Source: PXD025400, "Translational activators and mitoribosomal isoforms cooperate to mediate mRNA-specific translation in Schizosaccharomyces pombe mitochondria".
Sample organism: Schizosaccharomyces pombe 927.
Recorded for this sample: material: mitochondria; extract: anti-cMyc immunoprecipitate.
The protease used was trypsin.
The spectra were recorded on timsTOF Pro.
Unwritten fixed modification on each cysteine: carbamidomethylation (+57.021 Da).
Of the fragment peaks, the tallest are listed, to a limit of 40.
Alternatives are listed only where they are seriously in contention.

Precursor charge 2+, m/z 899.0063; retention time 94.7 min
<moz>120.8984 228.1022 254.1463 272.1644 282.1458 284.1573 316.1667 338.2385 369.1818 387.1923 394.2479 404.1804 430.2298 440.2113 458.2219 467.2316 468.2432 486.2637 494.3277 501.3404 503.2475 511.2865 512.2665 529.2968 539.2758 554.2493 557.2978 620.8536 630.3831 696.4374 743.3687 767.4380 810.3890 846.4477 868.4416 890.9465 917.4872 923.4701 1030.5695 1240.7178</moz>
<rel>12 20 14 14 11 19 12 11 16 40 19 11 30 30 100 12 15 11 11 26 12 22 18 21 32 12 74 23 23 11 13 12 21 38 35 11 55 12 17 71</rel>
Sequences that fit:
#1 ASLGEVPILASEEQLLK: very high, 99%
Modifications: none
Molecular formula: C80H137N19O27
Calculated monoisotopic mass: 1795.9931 Da
Precursor error: +2.7 ppm
Organism: Schizosaccharomyces pombe
Observed mass: 1795.998 Da
Order not fixed by the main ion series: A1-L3, G4-E5, P7-I8, S11-E12, Q14-K17
Marked peaks:
m/z 458.2219: b5
m/z 557.2978: b6
m/z 1240.7178: y11
m/z 917.4872: y8
m/z 846.4477: y7
m/z 539.2758: b6-H2O
m/z 430.2298: a5
m/z 440.2113: b5-H2O
m/z 501.3404: y4
m/z 620.8536: y11++
m/z 630.3831: y5
m/z 529.2968: a6
m/z 1030.5695: y9
m/z 254.1463: b3-H2O
m/z 272.1644: b3
m/z 767.4380: b8